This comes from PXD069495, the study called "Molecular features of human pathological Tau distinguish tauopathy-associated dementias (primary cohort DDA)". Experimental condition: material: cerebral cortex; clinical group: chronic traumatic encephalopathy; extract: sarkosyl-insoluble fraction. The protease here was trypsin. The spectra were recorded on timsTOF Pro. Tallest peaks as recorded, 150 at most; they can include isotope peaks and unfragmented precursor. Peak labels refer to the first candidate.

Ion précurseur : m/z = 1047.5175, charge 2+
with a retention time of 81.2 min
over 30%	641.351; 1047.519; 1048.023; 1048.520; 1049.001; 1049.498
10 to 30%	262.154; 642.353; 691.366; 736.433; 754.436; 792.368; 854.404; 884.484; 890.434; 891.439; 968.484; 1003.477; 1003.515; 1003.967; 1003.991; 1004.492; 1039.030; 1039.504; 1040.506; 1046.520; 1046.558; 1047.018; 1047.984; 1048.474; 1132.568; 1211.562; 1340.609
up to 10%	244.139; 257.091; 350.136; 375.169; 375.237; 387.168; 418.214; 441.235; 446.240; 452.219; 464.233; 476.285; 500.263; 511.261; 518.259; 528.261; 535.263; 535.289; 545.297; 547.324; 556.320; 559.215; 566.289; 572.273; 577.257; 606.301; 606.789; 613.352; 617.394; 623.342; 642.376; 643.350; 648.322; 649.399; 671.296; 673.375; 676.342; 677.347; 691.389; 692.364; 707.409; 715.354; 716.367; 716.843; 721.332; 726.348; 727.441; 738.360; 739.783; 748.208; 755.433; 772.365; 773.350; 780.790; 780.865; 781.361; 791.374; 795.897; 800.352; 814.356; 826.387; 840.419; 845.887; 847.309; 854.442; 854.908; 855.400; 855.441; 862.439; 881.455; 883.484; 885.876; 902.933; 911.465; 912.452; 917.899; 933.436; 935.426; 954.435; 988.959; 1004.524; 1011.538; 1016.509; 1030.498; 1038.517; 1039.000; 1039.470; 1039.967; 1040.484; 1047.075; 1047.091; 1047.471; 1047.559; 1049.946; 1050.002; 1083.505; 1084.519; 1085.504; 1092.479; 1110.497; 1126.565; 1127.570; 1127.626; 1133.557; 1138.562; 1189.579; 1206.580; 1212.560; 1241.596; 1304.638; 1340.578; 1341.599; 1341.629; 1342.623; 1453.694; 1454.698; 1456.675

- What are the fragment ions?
  262.154 y2+, 375.237 y3+, 476.285 y4+, 547.324 y5+, 691.366 y7+, 854.442 y8+, 911.465 y9+, 968.484 y10+, 1083.505 y11+, 1211.562 y12+, 1340.609 y13+, 1453.694 y14+, 1003.991 y19++, 528.261 b5+, 641.351 b6+, 754.436 b7+, 883.484 b8+, 1011.538 b9+, 1126.565 b10+, 244.139 y2-H2O+, 673.375 y7-H2O+, 890.434 y17-NH3++, 623.342 b6-H2O+, 736.433 b7-H2O+, 1038.517 prec-H2O++, 1039.000 prec-NH3++, 1047.519 prec++, 441.235 int. PITE, 642.353 b6+ isotope, 692.364 y7+ isotope, 755.433 b7+ isotope, 1004.492 y19++ isotope, 1048.023 prec++ isotope, 1048.520 prec++ 2nd isotope, 1127.570 b10+ isotope, 1212.560 y12+ isotope, 1454.698 y14+ isotope

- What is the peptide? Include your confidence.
  SPITELLEQN(deam)GGYGSATLSR, 99%

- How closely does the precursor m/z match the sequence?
  m/z (calc) = 1047.5211; error = -3.5 ppm.